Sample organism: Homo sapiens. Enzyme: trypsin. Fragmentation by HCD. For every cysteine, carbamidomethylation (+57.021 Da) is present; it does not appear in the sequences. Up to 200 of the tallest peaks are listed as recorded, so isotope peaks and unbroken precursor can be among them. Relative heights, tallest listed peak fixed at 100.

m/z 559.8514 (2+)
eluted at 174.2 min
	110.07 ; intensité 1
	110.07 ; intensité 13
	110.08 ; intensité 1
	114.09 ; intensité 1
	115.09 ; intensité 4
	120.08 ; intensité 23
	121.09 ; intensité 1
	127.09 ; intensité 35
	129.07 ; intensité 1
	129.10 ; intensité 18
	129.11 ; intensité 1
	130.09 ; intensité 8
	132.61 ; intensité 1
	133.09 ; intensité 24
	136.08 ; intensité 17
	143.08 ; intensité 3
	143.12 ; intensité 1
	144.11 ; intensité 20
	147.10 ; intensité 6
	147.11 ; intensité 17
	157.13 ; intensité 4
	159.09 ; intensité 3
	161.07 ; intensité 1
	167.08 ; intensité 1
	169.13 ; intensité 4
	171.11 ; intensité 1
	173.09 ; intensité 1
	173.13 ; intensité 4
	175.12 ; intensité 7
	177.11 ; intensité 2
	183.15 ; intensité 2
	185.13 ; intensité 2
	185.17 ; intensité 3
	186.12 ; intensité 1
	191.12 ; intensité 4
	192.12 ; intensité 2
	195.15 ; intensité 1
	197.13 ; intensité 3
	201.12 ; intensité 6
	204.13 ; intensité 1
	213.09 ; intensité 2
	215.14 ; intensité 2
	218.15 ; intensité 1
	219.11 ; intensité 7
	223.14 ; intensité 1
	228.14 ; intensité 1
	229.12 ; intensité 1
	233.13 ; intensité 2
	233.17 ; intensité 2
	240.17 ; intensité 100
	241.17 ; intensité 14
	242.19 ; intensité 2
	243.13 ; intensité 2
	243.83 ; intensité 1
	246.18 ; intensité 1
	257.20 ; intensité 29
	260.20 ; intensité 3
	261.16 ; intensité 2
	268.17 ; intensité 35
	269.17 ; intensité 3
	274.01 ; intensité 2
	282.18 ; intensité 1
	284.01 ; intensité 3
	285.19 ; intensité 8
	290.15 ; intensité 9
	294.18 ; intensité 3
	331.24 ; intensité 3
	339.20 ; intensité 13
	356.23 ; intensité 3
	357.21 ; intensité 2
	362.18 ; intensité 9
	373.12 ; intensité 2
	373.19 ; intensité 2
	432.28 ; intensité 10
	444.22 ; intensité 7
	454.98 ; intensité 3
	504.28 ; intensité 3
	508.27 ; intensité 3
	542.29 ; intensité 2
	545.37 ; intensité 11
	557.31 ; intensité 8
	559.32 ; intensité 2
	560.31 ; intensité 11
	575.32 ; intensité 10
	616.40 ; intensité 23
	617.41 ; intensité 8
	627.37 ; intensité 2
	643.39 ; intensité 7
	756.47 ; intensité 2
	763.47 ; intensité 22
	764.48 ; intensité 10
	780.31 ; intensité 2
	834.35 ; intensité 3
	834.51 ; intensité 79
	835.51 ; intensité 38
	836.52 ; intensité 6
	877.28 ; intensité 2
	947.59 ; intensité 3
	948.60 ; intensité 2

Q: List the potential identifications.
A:
#1 (+43.01)-KIAFAITAIK (98%)

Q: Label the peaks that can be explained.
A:
| m/z | ion |
|---|---|
| 147.11 | y1 |
| 260.20 | y2 |
| 331.24 | y3 |
| 432.28 | y4 |
| 545.37 | y5 |
| 616.40 | y6 |
| 763.47 | y7 |
| 834.51 | y8 |
| 947.59 | y9 |
| 285.19 | b2 |
| 356.23 | b3 |
| 129.10 | y1-18 |
| 130.09 | y1-17 |
| 242.19 | y2-18 |
| 268.17 | b2-17 |
| 339.20 | b3-17 |
| 557.31 | b5-17 |
| 144.11 | a1 |
| 257.20 | a2 |
| 157.13 | internal IA-28 |
| 173.09 | internal TA |
| 185.13 | internal IA |
| 191.12 | internal AF-28 |
| 197.13 | internal IT-18 |
| 215.14 | internal IT |
| 219.11 | internal AF |
| 290.15 | internal AFA |
| 357.21 | internal AITA |
| 120.08 | immonium F |
| 121.09 | immonium F iso1 |
| 269.17 | b2-17 iso1 |
| 617.41 | y6 iso1 |
| 764.48 | y7 iso1 |
| 835.51 | y8 iso1 |
| 836.52 | y8 iso2 |
| 948.60 | y9 iso1 |

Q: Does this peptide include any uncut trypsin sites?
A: The count is 1, after K1.

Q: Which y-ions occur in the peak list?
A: y1, y2, y3, y4, y5, y6, y7, y8 and y9.

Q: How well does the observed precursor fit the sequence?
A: Calculated m/z: 559.8502; error: +2.1 ppm.